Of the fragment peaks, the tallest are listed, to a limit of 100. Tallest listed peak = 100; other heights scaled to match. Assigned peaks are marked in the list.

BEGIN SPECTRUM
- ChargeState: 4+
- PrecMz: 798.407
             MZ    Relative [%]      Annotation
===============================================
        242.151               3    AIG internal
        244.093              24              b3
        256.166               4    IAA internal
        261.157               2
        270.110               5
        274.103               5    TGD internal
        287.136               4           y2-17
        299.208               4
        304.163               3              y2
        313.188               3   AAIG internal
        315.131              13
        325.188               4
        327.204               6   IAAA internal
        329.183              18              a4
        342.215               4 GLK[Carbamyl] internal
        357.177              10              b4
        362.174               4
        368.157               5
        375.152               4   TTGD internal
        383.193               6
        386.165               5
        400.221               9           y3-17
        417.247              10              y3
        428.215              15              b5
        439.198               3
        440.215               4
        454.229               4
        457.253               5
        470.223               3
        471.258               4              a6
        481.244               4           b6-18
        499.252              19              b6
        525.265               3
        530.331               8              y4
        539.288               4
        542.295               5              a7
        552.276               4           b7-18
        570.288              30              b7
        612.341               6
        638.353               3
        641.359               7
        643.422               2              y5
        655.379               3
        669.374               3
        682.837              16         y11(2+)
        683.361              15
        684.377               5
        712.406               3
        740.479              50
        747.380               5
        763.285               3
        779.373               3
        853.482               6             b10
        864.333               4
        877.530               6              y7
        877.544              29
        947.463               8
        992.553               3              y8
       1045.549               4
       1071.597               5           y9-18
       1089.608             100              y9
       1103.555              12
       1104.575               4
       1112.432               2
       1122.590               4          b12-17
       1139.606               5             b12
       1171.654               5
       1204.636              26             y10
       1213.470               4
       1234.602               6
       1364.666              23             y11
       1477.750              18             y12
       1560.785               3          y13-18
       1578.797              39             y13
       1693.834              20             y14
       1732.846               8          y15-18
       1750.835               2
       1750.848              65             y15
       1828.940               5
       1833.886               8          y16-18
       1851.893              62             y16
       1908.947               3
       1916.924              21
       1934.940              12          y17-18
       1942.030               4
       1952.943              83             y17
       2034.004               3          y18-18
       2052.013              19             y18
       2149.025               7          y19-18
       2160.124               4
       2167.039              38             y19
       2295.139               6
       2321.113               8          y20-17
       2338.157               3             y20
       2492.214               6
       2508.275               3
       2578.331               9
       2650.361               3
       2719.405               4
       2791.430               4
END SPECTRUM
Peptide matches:
  AGDIAAAIGLK[Carbamyl]DVTTGDTLC[Carbamidomethyl]DPDHPIILER, 90%
Modifications: carbamylation on K11 and carbamidomethylation on C20; Intensity explained: 71%; Bonds covered: 23 of 29; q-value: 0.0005; Neutral mass: 3189.599 Da

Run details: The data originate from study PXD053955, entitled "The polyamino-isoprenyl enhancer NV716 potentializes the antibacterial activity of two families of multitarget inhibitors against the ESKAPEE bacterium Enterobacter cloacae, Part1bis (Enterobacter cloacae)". Sample origin: Enterobacter cloacae. The sample: strain: ATCC 23355; material: cell lysate; extract: streptavidin enrichment of click-labelled proteins. Proteins were digested with trypsin. Mass spectrometer used: Q Exactive Plus. Fragment peaks have been charge-reduced to 1+ wherever their charge could be determined.